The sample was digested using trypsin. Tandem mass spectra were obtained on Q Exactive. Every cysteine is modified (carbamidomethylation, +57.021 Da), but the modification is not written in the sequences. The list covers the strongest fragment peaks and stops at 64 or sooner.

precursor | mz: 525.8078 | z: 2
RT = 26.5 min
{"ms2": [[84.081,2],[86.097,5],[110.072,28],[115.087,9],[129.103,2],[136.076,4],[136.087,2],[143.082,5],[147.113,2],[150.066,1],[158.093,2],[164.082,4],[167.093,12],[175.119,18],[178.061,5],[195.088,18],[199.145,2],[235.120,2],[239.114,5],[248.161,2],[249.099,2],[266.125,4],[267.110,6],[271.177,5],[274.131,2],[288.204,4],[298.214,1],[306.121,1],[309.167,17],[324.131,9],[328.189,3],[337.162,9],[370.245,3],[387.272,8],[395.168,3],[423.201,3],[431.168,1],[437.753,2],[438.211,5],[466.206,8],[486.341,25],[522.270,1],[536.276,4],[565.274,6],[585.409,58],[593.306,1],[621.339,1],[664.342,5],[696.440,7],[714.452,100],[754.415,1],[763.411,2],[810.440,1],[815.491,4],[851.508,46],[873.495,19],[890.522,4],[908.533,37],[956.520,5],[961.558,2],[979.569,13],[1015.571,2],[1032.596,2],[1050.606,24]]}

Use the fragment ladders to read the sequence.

The precursor at m/z 525.8078, charge 2+, has a neutral mass of 1049.601 Da.

The y-ion series, read from the C-terminus, with a start of 19.018 (water plus a proton):
y1 175.119: +156.101 = R
y2 288.204: +113.085 = L/I
y3 387.272: +99.068 = V
y4 486.341: +99.069 = V
y5 585.409: +99.068 = V
y6 714.452: +129.043 = E
y7 851.508: +137.056 = H
y8 908.533: +57.025 = G
y9 979.569: +71.036 = A
MH+ - last y ion: 71.04 = A

b ladder from the N-terminus, baseline proton = 1.007:
b2 143.082: +142.075 = possibly A + A
b4 337.162: +194.080 = tentatively G + H, order unknown
b5 466.206: +129.044 = E
b6 565.274: +99.068 = V
b7 664.342: +99.068 = V
b8 763.411: +99.069 = V
Delta (MH+ - H2O - last b): 269.19 = tentatively L/I + R, order unknown

AAGHEVVVLR, calculated mass 1049.598 Da, is the peptide that was matched. Telling L from I takes more than these masses.

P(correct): 99%
Ion assignments: 86.097 imm L/I; 110.072 imm H; 115.087 a2; 143.082 b2; 158.093 y1-NH3; 167.093 internal GH-CO; 175.119 y1; 195.088 internal GH; 199.145 internal VV; 239.114 internal HE-CO; 249.099 internal HE-H2O; 266.125 internal AGH; 267.110 internal HE; 271.177 y2-NH3; 288.204 y2; 298.214 internal VVV; 306.121 internal GHE-H2O; 309.167 a4; 324.131 internal GHE; 328.189 internal EVV; 337.162 b4; 370.245 y3-NH3; 387.272 y3; 395.168 internal AGHE; 423.201 internal GHEV; 438.211 a5; 466.206 b5; 486.341 y4; 565.274 b6; 585.409 y5; 664.342 b7; 696.440 y6-H2O; 714.452 y6; 763.411 b8; 851.508 y7; 890.522 y8-H2O; 908.533 y8; 961.558 y9-H2O; 979.569 y9; 1050.606 precursor